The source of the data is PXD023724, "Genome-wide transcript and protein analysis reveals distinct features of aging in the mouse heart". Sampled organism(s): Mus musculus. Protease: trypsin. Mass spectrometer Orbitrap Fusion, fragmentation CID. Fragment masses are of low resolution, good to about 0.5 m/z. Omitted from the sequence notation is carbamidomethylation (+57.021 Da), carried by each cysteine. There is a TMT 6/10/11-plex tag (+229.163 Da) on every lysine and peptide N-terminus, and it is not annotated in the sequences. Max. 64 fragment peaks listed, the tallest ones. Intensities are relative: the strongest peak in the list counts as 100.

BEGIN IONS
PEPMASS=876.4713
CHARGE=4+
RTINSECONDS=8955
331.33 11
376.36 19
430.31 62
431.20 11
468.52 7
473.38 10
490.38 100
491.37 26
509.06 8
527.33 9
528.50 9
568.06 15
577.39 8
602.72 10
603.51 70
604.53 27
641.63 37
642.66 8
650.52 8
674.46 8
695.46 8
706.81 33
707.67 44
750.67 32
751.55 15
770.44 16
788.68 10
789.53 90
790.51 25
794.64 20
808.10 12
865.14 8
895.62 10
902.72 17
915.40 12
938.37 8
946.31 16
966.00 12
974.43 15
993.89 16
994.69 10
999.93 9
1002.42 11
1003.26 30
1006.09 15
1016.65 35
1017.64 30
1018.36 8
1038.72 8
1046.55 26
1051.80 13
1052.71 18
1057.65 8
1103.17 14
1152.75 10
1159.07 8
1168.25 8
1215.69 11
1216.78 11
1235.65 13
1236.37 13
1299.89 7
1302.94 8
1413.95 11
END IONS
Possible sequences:
#1 TVPPAVTGVTFLSGGQSEEEASINLN[+0.9840]AINK (85%)
#2 TVPPAVTGVTFLSGGQSEEEASIN[+0.9840]LNAINK (10%)
Elemental formula: C148[13C]8H254N36[15N]2O52
Species: Mus musculus
Residues the ladder does not order: P4-A5, G8-V9, L12-S13, G15-S17, E18-A21, S22-I23
Matched peaks under the best match: 376.36 = y1 | 490.38 = y2 | 603.51 = y3 | 674.46 = y4 | 789.53 = y5 | 902.72 = y6 | 1016.65 = y7 | 509.06 = y7^2 | 1216.78 = y9 | 974.43 = y16^2 | 331.33 = b1 | 430.31 = b2 | 527.33 = b3 | 695.46 = b5 | 794.64 = b6 | 895.62 = b7 | 1051.80 = b9 | 1152.75 = b10 | 1299.89 = b11 | 650.52 = b11^2 | 750.67 = b13^2 | 915.40 = b17^2 | 473.38 = y2-NH3 | 431.20 = b2+i | 491.37 = y2+i | 604.53 = y3+i | 790.51 = y5+i